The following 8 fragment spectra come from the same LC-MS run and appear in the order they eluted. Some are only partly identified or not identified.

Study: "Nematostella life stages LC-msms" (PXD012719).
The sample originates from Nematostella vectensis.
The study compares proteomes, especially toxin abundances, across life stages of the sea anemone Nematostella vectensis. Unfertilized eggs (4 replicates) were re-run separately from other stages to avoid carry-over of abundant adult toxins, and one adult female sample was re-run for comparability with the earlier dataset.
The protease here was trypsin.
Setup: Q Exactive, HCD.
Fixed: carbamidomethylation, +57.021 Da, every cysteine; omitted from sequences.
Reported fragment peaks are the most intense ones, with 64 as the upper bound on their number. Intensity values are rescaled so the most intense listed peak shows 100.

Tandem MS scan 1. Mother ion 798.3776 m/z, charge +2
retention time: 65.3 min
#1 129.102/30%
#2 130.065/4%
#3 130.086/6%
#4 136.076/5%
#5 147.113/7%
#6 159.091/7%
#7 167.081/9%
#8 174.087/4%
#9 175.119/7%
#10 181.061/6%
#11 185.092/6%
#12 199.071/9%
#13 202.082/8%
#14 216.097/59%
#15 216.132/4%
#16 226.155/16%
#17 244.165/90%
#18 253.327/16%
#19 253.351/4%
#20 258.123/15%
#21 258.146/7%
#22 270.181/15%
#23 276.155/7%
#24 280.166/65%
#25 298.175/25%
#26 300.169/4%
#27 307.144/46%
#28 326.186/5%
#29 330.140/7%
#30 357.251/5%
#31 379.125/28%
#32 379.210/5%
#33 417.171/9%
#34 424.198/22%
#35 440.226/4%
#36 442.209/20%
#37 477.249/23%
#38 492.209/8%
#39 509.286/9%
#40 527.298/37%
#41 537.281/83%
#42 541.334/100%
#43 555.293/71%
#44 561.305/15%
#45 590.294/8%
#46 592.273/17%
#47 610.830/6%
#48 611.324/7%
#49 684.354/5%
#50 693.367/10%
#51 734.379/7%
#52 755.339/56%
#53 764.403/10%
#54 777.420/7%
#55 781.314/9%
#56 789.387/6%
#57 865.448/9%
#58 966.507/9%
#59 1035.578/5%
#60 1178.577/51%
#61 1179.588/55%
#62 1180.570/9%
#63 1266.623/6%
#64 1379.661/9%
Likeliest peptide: SQNSPDTTASNLGFR isolated at M+1 99%
PTMs: none; Residues the ladder does not order: S1-Q2, P5-D6, S10-L12, G13-F14
Assignments: 175.119 -> y1, 199.071 -> b2-NH3, 216.097 -> b2, 330.140 -> b3, 379.210 -> y3, 417.171 -> b4, 693.367 -> y6, 764.403 -> y7, 865.448 -> y8, 966.507 -> y9, 1178.577 -> y11, 1179.588 -> y11 M+1, 1379.661 -> y13

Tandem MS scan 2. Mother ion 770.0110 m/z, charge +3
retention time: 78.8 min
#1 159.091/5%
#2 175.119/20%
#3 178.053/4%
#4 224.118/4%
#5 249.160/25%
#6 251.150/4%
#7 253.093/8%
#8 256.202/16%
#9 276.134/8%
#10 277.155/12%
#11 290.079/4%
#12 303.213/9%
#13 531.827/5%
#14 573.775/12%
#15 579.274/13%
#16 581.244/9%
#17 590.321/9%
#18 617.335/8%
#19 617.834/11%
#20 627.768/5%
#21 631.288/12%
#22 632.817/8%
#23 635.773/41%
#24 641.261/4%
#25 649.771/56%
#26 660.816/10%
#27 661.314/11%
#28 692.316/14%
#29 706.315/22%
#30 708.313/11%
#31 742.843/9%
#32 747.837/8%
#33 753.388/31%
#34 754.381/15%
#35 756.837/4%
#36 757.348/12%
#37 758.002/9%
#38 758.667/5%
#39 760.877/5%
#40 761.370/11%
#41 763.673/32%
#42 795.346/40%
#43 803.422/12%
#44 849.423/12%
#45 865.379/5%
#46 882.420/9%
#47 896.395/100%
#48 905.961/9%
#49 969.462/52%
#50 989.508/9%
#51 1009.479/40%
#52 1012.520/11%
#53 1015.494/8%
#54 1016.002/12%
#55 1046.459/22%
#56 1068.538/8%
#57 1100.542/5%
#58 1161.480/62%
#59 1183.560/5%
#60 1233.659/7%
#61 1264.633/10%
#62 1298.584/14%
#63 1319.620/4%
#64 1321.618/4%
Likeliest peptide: WGVRDESTDDHLTSELCMR isolated at M+1 90%
PTMs: only the fixed ones; Residues the ladder does not order: W1-D9, L16-M18
Assignments: 159.091 -> immonium W, 175.119 -> y1, 251.150 -> internal HL, 253.093 -> internal DH, 573.775 -> y9²⁺, 579.274 -> y4, 581.244 -> b10²⁺, 631.288 -> y10²⁺, 641.261 -> b11-NH3²⁺, 649.771 -> b11²⁺, 706.315 -> b12²⁺, 708.313 -> y5, 747.837 -> b13-H2O²⁺, 756.837 -> b13²⁺, 763.673 -> parent-H2O³⁺, 795.346 -> y6, 896.395 -> y7, 1009.479 -> y8, 1046.459 -> b9, 1161.480 -> b10

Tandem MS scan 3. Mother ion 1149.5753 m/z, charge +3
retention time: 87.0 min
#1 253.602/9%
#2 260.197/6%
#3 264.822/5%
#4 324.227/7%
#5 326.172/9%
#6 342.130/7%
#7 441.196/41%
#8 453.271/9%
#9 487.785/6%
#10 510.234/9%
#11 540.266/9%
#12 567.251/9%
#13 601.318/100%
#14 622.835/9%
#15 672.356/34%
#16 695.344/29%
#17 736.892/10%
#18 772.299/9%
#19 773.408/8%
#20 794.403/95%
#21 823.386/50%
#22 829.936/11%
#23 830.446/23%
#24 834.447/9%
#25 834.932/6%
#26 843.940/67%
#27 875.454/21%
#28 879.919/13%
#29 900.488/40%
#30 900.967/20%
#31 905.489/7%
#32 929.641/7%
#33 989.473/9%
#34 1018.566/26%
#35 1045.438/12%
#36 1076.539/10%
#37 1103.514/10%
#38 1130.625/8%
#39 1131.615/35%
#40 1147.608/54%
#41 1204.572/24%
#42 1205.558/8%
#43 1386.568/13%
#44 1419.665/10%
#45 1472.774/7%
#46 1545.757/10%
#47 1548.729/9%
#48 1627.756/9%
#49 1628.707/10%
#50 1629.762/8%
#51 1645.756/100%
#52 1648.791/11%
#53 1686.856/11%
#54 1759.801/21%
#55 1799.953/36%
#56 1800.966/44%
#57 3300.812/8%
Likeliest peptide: no confident match

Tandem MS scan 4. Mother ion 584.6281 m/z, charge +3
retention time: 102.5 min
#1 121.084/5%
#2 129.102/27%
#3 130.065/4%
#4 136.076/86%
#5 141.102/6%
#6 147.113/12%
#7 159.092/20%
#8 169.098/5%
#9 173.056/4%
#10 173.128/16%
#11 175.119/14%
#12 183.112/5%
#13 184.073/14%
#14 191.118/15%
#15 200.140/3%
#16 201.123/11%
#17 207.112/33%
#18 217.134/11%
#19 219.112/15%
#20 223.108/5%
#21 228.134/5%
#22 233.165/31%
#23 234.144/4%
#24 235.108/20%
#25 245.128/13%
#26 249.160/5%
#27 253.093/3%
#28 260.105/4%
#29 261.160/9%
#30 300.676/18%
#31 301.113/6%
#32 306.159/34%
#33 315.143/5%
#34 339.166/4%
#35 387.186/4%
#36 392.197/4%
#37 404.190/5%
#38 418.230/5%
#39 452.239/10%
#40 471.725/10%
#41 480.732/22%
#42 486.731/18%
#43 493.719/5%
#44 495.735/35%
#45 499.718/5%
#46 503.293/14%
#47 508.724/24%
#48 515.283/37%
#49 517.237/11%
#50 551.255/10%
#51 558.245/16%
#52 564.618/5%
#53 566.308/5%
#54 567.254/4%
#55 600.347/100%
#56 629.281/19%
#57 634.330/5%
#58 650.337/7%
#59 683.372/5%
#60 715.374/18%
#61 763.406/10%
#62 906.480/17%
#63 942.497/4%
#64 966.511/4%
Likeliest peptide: FAGQYLENLDPSQLR isolated at M+1 90%
PTMs: none; Residues the ladder does not order: F1-A2, G3-Q4, L6-E7, N8-L9, S12-L14
Assignments: 136.076 -> immonium Y, 175.119 -> y1, 191.118 -> a2, 219.112 -> b2, 300.676 -> y5²⁺, 404.190 -> b4, 503.293 -> y4, 567.254 -> b5, 600.347 -> y5, 715.374 -> y6, 942.497 -> y8

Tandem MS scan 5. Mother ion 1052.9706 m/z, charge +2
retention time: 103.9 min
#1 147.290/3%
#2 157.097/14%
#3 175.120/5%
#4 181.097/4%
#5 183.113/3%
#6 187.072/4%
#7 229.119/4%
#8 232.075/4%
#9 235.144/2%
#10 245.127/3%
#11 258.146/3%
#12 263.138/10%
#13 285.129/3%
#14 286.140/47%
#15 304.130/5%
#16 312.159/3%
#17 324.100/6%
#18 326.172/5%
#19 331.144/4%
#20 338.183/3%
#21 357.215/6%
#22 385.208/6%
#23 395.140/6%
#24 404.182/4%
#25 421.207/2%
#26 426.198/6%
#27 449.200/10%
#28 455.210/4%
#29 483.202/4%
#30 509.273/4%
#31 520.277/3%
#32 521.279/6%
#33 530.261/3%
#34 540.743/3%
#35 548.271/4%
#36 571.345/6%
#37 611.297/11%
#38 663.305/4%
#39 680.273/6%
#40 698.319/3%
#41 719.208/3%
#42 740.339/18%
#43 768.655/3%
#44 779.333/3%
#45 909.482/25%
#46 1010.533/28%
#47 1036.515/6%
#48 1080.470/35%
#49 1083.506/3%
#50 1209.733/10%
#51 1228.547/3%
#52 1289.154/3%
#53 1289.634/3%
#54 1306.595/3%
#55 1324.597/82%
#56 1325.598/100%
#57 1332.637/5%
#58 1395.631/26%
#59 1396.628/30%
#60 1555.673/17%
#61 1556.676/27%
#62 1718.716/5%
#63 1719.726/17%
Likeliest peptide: VGEVYCAPFPQDESWYR isolated at M+2 99%
PTMs: only the fixed ones; Residues the ladder does not order: V1-G2, P8-F9, P10-D12, S14-W15
Assignments: 157.097 -> b2, 175.120 -> y1, 187.072 -> internal GE, 229.119 -> internal EV, 232.075 -> internal CA, 235.144 -> internal VY-CO, 245.127 -> internal PF, 258.146 -> a3, 263.138 -> internal VY, 286.140 -> b3, 324.100 -> internal YC, 338.183 -> y2, 357.215 -> a4, 385.208 -> b4, 395.140 -> internal YCA, 449.200 -> internal GEVY, 520.277 -> a5, 521.279 -> a5 M+1, 530.261 -> b5-H2O, 540.743 -> y8²⁺, 548.271 -> b5, 611.297 -> y4, 698.319 -> y11²⁺, 740.339 -> y5, 779.333 -> b7, 1080.470 -> y8, 1306.595 -> y10-H2O, 1324.597 -> y10, 1325.598 -> y10 M+1, 1395.631 -> y11, 1396.628 -> y11 M+1, 1555.673 -> y12, 1556.676 -> y12 M+1, 1718.716 -> y13, 1719.726 -> y13 M+1

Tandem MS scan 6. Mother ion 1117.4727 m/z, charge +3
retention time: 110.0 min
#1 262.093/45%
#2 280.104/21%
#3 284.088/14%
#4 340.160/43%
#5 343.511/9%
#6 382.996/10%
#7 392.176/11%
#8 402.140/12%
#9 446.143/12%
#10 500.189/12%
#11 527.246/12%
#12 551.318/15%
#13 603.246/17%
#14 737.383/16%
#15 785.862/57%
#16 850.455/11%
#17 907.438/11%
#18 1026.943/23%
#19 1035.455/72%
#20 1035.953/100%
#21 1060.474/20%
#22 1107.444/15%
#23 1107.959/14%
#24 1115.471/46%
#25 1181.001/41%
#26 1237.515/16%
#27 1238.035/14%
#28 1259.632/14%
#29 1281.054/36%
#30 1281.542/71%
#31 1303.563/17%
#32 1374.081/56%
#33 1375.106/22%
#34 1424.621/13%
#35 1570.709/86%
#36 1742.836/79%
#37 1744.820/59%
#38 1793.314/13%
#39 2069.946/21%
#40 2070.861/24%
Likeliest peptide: VEADGMWSLMCPNQCPGLQDCYGEKFEK isolated at M+1 90%
PTMs: only the fixed ones; Residues the ladder does not order: V1-M6, P12-C15, P16-L18, Q19-D20, C21-Y22, G23-E24, K25-K28
Assignments: 340.160 -> internal PNQ, 500.189 -> internal CPNQ, 551.318 -> y4, 603.246 -> b6, 737.383 -> y6, 785.862 -> y13²⁺, 1026.943 -> y17-NH3²⁺, 1035.455 -> y17²⁺, 1035.953 -> y17²⁺ M+1, 1060.474 -> y8, 1115.471 -> y18²⁺, 1181.001 -> y19²⁺, 1237.515 -> y20²⁺, 1281.054 -> y21²⁺, 1303.563 -> y10, 1374.081 -> y22²⁺, 1570.709 -> y13

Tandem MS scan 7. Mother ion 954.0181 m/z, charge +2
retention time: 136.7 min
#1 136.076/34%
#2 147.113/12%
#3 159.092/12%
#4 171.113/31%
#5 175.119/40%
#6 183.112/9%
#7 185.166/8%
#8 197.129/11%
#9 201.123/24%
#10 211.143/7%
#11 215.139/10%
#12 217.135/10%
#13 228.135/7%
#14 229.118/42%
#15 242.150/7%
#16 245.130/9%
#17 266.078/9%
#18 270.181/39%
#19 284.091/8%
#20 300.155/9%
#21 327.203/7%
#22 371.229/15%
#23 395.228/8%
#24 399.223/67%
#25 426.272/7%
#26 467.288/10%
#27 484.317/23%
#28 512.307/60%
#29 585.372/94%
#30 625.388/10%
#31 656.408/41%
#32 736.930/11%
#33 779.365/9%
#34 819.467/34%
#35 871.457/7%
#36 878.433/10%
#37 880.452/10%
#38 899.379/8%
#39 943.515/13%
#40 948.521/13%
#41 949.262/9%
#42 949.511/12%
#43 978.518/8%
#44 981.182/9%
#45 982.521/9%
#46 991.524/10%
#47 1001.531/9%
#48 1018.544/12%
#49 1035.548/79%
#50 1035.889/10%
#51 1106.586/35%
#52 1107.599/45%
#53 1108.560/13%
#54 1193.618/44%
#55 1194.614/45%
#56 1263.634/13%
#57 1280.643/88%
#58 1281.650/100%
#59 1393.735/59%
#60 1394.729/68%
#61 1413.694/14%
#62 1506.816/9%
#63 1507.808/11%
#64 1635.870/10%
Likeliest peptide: GLVEIISSASEYAPLSIR isolated at M+2 99%
PTMs: none; Residues the ladder does not order: G1-L2, P14-I17
Assignments: 136.076 -> immonium Y, 171.113 -> b2, 175.119 -> y1, 183.112 -> internal IS-H2O, 201.123 -> internal IS, 211.143 -> internal PL, 229.118 -> internal VE, 270.181 -> b3, 371.229 -> a4, 399.223 -> b4, 484.317 -> a5, 512.307 -> b5, 585.372 -> y5, 625.388 -> b6, 656.408 -> y6, 819.467 -> y7, 948.521 -> y8, 1035.548 -> y9, 1106.586 -> y10, 1107.599 -> y10 M+1, 1193.618 -> y11, 1194.614 -> y11 M+1, 1263.634 -> y12-NH3, 1280.643 -> y12, 1281.650 -> y12 M+1, 1393.735 -> y13, 1394.729 -> y13 M+1, 1506.816 -> y14, 1507.808 -> y14 M+1, 1635.870 -> y15

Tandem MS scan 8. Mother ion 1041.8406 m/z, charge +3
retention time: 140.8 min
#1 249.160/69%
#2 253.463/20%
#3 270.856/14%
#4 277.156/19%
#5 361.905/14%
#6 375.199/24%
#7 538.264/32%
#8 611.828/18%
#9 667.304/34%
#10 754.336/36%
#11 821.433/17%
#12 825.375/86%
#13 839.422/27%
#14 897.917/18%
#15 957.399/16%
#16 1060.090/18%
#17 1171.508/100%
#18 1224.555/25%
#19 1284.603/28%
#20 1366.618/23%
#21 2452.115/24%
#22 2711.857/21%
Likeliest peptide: EGALSPNAVGSIVGLQSEEISQMASEYAER isolated at M+1 90%
PTMs: none; Residues the ladder does not order: E1-V9, G10-E19, S21-M23, A28-R30
Assignments: 375.199 -> y3, 538.264 -> y4, 667.304 -> y5, 754.336 -> y6, 825.375 -> y7, 839.422 -> b9, 1171.508 -> y10, 1284.603 -> y11